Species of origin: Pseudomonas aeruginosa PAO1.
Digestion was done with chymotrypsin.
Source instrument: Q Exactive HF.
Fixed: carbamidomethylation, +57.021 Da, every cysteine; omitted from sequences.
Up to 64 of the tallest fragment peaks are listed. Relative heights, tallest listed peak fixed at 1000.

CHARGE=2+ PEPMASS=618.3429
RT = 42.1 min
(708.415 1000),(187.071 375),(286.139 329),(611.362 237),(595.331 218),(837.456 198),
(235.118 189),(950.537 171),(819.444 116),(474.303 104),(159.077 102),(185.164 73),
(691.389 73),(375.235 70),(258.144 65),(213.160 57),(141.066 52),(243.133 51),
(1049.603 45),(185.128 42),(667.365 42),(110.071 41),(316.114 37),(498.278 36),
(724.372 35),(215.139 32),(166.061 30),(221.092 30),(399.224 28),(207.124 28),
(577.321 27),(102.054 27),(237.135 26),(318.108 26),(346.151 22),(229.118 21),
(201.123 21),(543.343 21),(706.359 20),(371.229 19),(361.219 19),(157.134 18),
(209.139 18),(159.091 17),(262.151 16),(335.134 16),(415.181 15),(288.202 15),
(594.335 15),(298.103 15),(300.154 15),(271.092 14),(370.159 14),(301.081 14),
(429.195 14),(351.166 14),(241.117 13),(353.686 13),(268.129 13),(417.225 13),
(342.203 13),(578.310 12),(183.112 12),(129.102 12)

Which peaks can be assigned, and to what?
102.05: imm. E; 110.07: imm. H; 159.08: a_2; 185.16: int(VL-28); 187.07: b_2; 201.12: int(EV-28); 207.12: int(PH-28); 209.14: int(HV-28); 213.16: int(VL); 215.14: int(LE-28); 229.12: int(EV); 235.12: int(PH); 237.14: int(HV); 243.13: int(LE); 258.14: a_3; 268.13: b_3-18; 286.14: b_3; 288.20: y_2; 342.20: int(EVL); 371.23: a_4; 375.24: y_3; 399.22: b_4; 474.30: y_4; 577.32: int(PHVSR); 594.34: y_5-17; 611.36: y_5; 691.39: y_6-17; 708.42: y_6; 819.44: y_7-18; 837.46: y_7; 950.54: y_8; 1049.60: y_9

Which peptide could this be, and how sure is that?
GEVLEPHVSRL
Estimated probability: 99%

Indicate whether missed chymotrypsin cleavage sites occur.
Cleavage was missed after L4, for a total of 1.

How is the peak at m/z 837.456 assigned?
The ion observed at m/z 837.456 is y_7. It represents the last 7 residues (EPHVSRL), charge 1+.